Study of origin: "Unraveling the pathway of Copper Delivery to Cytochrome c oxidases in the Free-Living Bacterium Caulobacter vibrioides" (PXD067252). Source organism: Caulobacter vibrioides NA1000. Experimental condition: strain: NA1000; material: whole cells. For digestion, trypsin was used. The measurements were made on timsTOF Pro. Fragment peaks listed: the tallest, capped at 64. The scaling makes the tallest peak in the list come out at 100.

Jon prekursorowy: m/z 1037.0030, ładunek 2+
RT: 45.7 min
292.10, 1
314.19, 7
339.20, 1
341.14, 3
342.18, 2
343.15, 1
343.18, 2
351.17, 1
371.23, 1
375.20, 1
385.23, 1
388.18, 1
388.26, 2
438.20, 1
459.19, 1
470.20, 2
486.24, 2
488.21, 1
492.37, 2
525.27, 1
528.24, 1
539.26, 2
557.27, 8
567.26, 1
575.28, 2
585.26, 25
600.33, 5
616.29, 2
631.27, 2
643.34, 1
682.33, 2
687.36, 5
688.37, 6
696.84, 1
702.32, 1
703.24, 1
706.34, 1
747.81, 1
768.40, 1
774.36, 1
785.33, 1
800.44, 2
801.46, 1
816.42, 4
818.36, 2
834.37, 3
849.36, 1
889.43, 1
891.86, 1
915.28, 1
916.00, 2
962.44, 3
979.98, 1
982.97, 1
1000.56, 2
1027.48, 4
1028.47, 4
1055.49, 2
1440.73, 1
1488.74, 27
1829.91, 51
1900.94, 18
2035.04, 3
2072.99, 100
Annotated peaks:
  388.26 y3 +QLK
  600.33 y5 +PD
  687.36 y6 +S
  800.44 y7 +L
  1488.74 y13
  1829.91 y16 +PPF
  1900.94 y17 +A
  341.14 b4
  438.20 b5 +P
  585.26 b6 +F
  682.33 b7 +P
  1055.49 b10 +PFE
  371.23 y3-NH3
  567.26 b6-H2O
  557.27 a6
  2072.99 parent
  342.18 PPF internal
Candidate peptides:
1. GDAPPFPPFESMLSPDQLK 99%
Modified residues: none
Monoisotopic mass: 2071.9925 Da
Precursor error: -0.5 ppm
Cleavages seen: 11 of 18
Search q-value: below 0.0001
Source protein: Poly(3-hydroxyalkanoate) polymerase (CCNA_01444, A0A0H3C9D4)